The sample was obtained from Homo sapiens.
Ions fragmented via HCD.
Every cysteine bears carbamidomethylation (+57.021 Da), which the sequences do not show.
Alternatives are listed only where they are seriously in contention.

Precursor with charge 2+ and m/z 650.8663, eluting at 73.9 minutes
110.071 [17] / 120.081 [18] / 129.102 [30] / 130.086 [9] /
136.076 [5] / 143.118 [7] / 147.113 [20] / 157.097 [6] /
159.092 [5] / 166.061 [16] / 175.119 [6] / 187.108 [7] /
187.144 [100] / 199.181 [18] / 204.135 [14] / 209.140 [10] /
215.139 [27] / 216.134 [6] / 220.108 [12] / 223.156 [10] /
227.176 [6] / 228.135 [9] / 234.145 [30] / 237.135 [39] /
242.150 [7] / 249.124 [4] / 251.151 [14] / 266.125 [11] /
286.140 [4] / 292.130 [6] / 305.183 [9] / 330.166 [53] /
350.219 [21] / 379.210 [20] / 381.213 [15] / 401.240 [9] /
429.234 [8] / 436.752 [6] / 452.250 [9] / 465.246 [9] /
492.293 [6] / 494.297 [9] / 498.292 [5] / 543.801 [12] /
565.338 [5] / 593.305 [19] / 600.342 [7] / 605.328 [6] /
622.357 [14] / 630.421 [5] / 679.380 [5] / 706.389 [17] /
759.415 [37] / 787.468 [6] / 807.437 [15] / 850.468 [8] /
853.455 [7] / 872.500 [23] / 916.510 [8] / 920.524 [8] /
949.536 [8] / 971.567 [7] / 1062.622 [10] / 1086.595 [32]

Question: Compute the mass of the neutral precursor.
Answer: Subtract 1.00728 from the m/z and multiply the result by 2: 1299.718 Da.

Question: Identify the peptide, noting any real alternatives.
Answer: TLDVLHQIFSK (high)

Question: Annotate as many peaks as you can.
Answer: imm. H at 110.071, imm. F at 120.081, y1-H2O at 129.102, y1-NH3 at 130.086, y1 at 147.113, a2 at 187.144, b2 at 215.139, y2-H2O at 216.134, int(LH-CO) at 223.156, y2 at 234.145, int(QI) at 242.150, int(LH) at 251.151, int(HQ) at 266.125, b3 at 330.166, int(VLH) at 350.219, int(LHQ) at 379.210, y3 at 381.213, a4 at 401.240, b4 at 429.234, y7^2+ at 436.752, b8-NH3^2+ at 452.250, int(DVLH) at 465.246, int(LHQI) at 492.293, y4 at 494.297, y9^2+ at 543.801, y10^2+ at 600.342, y5-NH3 at 605.328, y5 at 622.357, b6 at 679.380, y6 at 759.415, b7 at 807.437, y7 at 872.500, b8 at 920.524, y8 at 971.567, y9 at 1086.595